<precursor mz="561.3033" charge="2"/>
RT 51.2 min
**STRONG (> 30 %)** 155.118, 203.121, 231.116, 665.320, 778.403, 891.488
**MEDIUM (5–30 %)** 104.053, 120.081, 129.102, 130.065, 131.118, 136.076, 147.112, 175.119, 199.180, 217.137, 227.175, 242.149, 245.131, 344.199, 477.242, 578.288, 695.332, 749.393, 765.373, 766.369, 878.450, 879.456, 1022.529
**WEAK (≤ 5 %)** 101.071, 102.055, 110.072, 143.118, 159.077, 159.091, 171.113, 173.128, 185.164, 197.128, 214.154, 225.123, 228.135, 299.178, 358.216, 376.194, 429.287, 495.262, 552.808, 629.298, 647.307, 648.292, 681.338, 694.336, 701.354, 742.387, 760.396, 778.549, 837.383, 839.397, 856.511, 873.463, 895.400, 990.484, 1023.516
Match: VMLLSTTSNR
Posterior probability: 99%
Theoretical neutral mass: 1120.5910 Da
Matched intensity: 69%
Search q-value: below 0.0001
Protein match: Uncharacterized protein (AXG93_4022s1070, A0A176W0W4)
Location: 237-246
Species: Marchantia polymorpha
Neutral mass: 1120.592 Da
Stretches of unproven order: S8-N9
What each peak is:
- 104.053: M immonium
- 175.119: y_1
- 199.180: LL-CO internal
- 203.121: a_2
- 217.137: ML-CO internal
- 227.175: LL internal
- 231.116: b_2
- 245.131: ML internal
- 344.199: b_3
- 358.216: MLL internal
- 376.194: y_3
- 477.242: y_4
- 578.288: y_5
- 647.307: y_6-H2O
- 648.292: y_6-NH3
- 665.320: y_6
- 760.396: y_7-H2O
- 778.403: y_7
- 891.488: y_8
- 1022.529: y_9

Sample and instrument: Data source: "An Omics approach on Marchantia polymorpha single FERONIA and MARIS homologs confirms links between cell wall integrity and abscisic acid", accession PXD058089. The sample material stems from Marchantia polymorpha. Sample conditions: run type: fraction series; material: thallus with rhizoids; pooled conditions: Tak-1, Tak-2, Mpfer-1, Mpmri-1; extract: strong cation exchange fractionation; fraction: SCX fraction 8. Digestion: trypsin. Instrument: Q Exactive Plus (fragmentation by HCD).